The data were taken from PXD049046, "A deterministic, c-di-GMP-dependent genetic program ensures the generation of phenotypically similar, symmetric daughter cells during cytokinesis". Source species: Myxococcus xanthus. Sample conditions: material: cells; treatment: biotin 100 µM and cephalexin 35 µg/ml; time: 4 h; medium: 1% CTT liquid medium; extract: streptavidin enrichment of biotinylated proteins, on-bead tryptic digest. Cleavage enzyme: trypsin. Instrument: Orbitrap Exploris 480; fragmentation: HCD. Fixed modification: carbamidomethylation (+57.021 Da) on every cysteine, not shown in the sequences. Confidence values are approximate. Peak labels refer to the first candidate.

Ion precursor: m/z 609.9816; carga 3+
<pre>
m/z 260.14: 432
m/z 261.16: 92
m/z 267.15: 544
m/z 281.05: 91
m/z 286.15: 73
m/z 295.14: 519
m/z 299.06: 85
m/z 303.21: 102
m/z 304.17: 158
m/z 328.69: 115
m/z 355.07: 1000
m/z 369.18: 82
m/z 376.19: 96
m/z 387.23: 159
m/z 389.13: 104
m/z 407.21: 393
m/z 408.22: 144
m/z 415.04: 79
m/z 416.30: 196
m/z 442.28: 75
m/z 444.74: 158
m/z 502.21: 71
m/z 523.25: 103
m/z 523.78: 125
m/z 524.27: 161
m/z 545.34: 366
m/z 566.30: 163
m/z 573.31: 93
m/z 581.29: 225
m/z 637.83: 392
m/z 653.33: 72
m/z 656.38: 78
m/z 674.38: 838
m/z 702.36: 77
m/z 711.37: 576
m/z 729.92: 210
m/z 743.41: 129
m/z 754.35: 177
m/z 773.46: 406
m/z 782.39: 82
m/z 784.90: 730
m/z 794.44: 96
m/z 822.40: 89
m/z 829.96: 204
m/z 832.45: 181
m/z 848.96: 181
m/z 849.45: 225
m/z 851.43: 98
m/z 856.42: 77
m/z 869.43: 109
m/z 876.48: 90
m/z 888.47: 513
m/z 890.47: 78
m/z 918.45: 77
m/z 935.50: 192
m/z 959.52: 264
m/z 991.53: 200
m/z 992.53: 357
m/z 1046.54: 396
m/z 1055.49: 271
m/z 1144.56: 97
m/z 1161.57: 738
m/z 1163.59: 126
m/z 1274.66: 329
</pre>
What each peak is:
674.38 → y5
1161.57 → y10
784.90 → y13 2+
711.37 → y12 2+
267.15 → internal-FF-CO
295.14 → internal-FF
888.47 → y7
260.14 → b2
773.46 → y6
1046.54 → y9
407.21 → b3
637.83 → y11 2+
545.34 → y4
1274.66 → y11
1055.49 → b9
959.52 → y8
581.29 → y10 2+
849.45 → y14 2+ M+1
416.30 → y3
848.96 → y14 2+
566.30 → y14 3+
387.23 → y6 2+
444.74 → y7 2+
523.78 → y9 2+
328.69 → y5-H2O 2+
869.43 → b7
389.13 → internal-DSAD
523.25 → internal-FFID
303.21 → y2
1144.56 → y10-NH3
376.19 → internal-FID
782.39 → b6
656.38 → y5-H2O
702.36 → y12-H2O 2+
Match: MKFFIDSADVEEIRK
Certainty: confident
Calculated mass: 1826.9237 Da | Matched intensity: 68% | Protein match: Probable transaldolase (tal, Q1CZW4) | Species: Myxococcus xanthus | Observed mass: 1826.923 Da | Stretches of unproven order: R14-K15